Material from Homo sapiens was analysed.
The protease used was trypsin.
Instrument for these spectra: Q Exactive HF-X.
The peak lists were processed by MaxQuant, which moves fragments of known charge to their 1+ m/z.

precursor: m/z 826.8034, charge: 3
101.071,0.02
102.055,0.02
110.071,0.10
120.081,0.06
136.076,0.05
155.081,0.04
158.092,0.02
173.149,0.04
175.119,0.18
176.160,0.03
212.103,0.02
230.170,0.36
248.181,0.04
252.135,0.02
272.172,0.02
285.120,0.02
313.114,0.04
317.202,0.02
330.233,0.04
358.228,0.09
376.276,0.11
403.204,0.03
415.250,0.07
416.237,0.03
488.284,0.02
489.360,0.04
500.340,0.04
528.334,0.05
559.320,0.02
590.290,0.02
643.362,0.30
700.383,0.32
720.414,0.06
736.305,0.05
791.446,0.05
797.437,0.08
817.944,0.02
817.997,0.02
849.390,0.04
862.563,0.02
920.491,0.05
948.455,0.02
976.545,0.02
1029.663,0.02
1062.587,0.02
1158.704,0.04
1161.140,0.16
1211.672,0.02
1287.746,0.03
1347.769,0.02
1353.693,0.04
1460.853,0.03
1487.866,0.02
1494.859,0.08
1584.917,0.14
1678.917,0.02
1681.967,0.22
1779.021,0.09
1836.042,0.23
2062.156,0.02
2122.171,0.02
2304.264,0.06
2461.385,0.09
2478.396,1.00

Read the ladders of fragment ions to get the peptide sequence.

Neutral precursor mass: 2477.388 Da, from m/z 826.8034 at charge 3+.

The y ladder begins at 19.018 (water plus a proton) and is read from the C-terminus:
y1 175.119: +156.101 = R
y 488.284: +313.165 = a gap, not read here
y 559.320: +71.036 = A
y 1029.663: +470.343 = a gap that may be K(+229.16) + L/I (this step gives no order)
y 1158.704: +129.041 = E
y 1287.746: +129.042 = E
y 1487.866: +200.120 = a gap that may be L/I + S, or T + V (this step gives no order)
y 1584.917: +97.051 = P
y 1681.967: +97.050 = P
y 1779.021: +97.054 = P
y 1836.042: +57.021 = G
From: last y ion; to: whole peptide (MH+); difference: 642.35 = a gap, not read here

b ions in order from the N-terminus, measured from a proton (1.007):
b1 358.228: +357.221 = Q with the terminal +229.16
b2 415.250: +57.022 = G
b3 528.334: +113.084 = L/I
b4 643.362: +115.028 = D
b5 700.383: +57.021 = G
b6 797.437: +97.054 = P
b 2062.156: +1264.719 = a gap, not read here
From the last b ion to the whole peptide (MH+ - H2O): 398.23 = a gap, not read here

Across the two ladders, b 2062.156 to the complement of y 488.284: 71.04 = A
Across the two ladders, b 2062.156 to the complement of y 175.119: 242.13 = a gap that may be E + L/I (this step gives no order)

Combined: (+229.16)-QGLDGPPP(200.120 Da)EE(470.343 Da)AA(242.13 Da)R. These steps give only the mass of each gap. I and L are not distinguished.

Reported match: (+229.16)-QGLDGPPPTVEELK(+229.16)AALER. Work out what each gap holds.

TV weighs 200.116, for the gap of 200.120.
LK(+229.16) weighs 470.342, for the gap of 470.343.
LE weighs 242.127, for the gap of 242.13.
Its calculated mass is 2477.390 Da, and the precursor gives 2477.388.

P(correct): 0.99
Explained peaks: y(1) at 175.119 | y(4) at 488.284 | y(5) at 559.320 | y(7) at 1029.663 | y(8) at 1158.704 | y(9) at 1287.746 | y(11) at 1487.866 | y(12) at 1584.917 | y(13) at 1681.967 | y(14) at 1779.021 | y(15) at 1836.042 | b(1) at 358.228 | b(2) at 415.250 | b(3) at 528.334 | b(4) at 643.362 | b(5) at 700.383 | b(6) at 797.437 | b(16) at 2062.156 | y(1)-NH3 at 158.092 | a(1) at 330.233 | a(3) at 500.340 | precursor at 2478.396 | internal-GP at 155.081 | internal-GPP at 252.135 | immonium Q at 101.071 | immonium E at 102.055 | cleaved tag at 230.170